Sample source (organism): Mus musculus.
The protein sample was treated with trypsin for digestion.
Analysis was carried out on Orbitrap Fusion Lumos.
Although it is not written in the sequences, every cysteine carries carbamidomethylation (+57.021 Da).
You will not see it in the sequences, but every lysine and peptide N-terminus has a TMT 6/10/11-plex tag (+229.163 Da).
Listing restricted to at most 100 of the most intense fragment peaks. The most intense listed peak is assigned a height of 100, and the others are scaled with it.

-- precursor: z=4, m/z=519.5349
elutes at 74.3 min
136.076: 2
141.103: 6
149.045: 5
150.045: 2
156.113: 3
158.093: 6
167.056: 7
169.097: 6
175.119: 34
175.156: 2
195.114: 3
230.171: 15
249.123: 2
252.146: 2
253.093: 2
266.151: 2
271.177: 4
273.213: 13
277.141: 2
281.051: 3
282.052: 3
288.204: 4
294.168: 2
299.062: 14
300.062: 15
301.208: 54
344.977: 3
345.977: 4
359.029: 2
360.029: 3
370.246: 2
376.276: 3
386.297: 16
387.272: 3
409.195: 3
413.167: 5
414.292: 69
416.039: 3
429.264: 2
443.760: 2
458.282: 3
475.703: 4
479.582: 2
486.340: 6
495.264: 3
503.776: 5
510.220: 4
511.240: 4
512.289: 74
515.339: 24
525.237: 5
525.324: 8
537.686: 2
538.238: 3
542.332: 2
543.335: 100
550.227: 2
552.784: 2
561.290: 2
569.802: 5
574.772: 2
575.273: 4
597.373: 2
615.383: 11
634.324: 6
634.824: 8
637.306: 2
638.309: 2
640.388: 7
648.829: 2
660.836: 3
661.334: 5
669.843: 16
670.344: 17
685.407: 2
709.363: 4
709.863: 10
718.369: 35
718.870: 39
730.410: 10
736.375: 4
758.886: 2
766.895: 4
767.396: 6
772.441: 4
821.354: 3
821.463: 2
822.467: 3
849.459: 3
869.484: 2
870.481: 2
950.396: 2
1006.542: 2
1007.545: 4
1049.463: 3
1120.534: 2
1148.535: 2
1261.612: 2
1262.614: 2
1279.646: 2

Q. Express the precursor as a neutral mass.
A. Result 2074.110 Da; calc: (m/z − 1.00728) × 4.

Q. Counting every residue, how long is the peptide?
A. 16 residues.

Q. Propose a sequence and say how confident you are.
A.
#1 ALEPPAEDHRDEVVLR, 99%

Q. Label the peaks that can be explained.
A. [(175.119, "y1 +R"), (288.204, "y2 +L"), (387.272, "y3 +V"), (486.340, "y4 +V"), (615.383, "y5 +E"), (730.410, "y6 +D"), (443.760, "y7^2 +R"), (512.289, "y8^2 +H"), (569.802, "y9^2 +D"), (634.324, "y10^2 +E"), (669.843, "y11^2 +A"), (718.369, "y12^2 +P"), (766.895, "y13^2 +P"), (301.208, "b1 +A"), (414.292, "b2 +L"), (543.335, "b3 +E"), (640.388, "b4 +P"), (158.093, "y1-17"), (271.177, "y2-17"), (370.246, "y3-17"), (597.373, "y5-18"), (869.484, "y7-17"), (1006.542, "y8-17"), (503.776, "y8-17^2"), (561.290, "y9-17^2"), (660.836, "y11-18^2"), (661.334, "y11-17^2"), (709.363, "y12-18^2"), (525.324, "b3-18"), (273.213, "a1"), (386.297, "a2"), (515.339, "a3"), (141.103, "int(PA-28)"), (169.097, "int(PA)"), (195.114, "int(PP)"), (253.093, "int(DH)"), (266.151, "int(PPA)"), (294.168, "int(HR)"), (409.195, "int(DHR)"), (413.167, "int(PAED)"), (510.220, "int(PPAED)"), (538.238, "int(EDHR)"), (550.227, "int(PAEDH)"), (230.171, "whole tag"), (634.824, "y10^2 13C"), (670.344, "y11^2 13C"), (718.870, "y12^2 13C"), (767.396, "y13^2 13C"), (870.481, "y7-17 13C")]

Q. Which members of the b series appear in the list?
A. b1, b2, b3 and b4.